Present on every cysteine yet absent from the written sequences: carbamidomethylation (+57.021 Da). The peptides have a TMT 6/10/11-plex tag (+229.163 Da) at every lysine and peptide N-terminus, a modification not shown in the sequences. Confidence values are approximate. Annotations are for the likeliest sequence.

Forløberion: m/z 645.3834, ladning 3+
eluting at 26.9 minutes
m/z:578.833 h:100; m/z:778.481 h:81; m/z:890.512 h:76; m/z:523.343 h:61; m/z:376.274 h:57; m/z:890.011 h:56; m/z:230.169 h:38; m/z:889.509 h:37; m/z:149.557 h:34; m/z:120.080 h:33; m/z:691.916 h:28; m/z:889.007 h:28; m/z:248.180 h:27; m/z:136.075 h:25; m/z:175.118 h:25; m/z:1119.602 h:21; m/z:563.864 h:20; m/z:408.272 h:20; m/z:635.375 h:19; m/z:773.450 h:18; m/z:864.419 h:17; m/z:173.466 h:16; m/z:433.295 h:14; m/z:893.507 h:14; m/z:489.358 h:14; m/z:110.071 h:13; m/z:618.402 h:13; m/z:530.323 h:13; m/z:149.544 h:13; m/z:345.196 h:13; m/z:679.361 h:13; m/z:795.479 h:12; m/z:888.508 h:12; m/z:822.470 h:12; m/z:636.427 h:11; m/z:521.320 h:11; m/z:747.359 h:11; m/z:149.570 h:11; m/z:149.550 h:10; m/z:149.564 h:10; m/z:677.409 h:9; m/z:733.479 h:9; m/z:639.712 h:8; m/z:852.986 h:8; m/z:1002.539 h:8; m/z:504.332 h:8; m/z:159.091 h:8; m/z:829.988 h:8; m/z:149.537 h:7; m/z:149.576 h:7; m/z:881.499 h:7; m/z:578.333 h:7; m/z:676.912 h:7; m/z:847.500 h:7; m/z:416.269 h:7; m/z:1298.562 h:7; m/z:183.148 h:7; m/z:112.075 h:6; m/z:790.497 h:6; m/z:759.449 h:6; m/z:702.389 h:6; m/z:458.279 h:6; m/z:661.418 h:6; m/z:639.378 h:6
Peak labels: imm(Y) = 136.075; y1 = 175.118; whole tag = 230.169; b1 = 345.196; b3²⁺ = 408.272; b2 = 458.279; b5²⁺ = 521.320; b6²⁺ = 578.833; b7²⁺ = 635.375; prec-H2O³⁺ = 639.378; prec-NH3³⁺ = 639.712; b8²⁺ = 691.916; b9²⁺ = 773.450; y6 = 778.481; y11²⁺ = 795.479; b10²⁺ = 829.988; y7 = 893.507; y9 = 1119.602
Leading candidate: DLKPEN[Deamidated]LLYLTR (0.99)
Organism: Chaetomium thermophilum
Observed mass: 1933.128 Da
Order taken from the database: P4-E5

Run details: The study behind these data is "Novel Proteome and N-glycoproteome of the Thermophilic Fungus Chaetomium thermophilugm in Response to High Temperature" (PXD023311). Species sampled: Thermochaetoides thermophila. Recorded for this sample: strain: CGMCC 3.17990; material: mycelium; medium: CCM medium; time: 3 days growth; temperature: 30, 50 and 55 °C mixed in one TMT set; fraction: 7. Proteins were proteolysed with trypsin. Instrument = Q Exactive Plus; fragmentation = HCD.